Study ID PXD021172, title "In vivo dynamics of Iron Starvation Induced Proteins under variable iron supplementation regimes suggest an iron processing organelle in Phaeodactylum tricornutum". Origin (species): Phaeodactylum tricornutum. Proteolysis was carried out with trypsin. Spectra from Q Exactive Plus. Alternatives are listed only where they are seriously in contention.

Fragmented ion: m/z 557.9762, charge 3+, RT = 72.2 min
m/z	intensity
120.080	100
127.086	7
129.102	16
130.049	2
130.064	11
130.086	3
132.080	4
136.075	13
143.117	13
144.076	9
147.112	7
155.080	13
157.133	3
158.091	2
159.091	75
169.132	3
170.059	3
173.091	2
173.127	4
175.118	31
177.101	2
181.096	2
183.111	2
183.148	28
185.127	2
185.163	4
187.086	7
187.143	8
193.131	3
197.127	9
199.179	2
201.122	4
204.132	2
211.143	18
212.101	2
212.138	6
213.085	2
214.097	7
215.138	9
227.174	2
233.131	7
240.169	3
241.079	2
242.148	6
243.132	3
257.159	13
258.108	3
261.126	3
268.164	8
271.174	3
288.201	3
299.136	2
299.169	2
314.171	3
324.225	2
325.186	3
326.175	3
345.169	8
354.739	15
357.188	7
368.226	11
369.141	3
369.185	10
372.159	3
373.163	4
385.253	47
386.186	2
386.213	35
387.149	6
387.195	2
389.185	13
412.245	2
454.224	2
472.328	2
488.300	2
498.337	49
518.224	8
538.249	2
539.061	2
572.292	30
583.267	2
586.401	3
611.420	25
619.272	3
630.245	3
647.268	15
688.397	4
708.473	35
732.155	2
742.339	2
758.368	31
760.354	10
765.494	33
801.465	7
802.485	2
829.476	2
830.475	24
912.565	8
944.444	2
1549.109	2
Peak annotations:
- 120.080: immonium F
- 498.337: y4
- 385.253: y3
- 708.473: y6
- 765.494: y7
- 175.118: y1
- 183.148: internal PI-CO
- 611.420: y5
- 211.143: internal PI
- 647.268: b5
- 354.739: y6++
- 155.080: internal GP
- 389.185: b3
- 368.226: y3-NH3
- 760.354: b6
- 215.138: internal EI-CO
- 197.127: b2-CH4SO
- 518.224: b4
- 268.164: internal GPI
- 912.565: y8
- 127.086: internal GP-CO
- 233.131: a2
- 387.149: internal QEE
- 242.148: internal LQ
- 325.186: b3-CH4SO
- 193.131: y3++
- 372.159: b3-NH3
- 288.201: y2
- 271.174: y2-NH3
- 630.245: b5-NH3
- 258.108: internal QE
- 261.126: b2
- 369.141: internal QEE-H2O
- 243.132: internal EI
- 619.272: a5
- 583.267: b5-CH4SO
- 158.091: y1-NH3
- 742.339: b6-H2O
- 324.225: internal PIL
- 227.174: internal IL
- 454.224: b4-CH4SO
- 199.179: internal IL-CO
Candidates, best first:
1. M[+15.9949]LQEEIFGPILPIR (confidence 99%)
Chemical formula: C77H126N18O21S | Intensity explained: 56% | Cleavages seen: 12 of 13 | Measured neutral mass: 1670.907 Da | Stretches of unproven order: M1-L2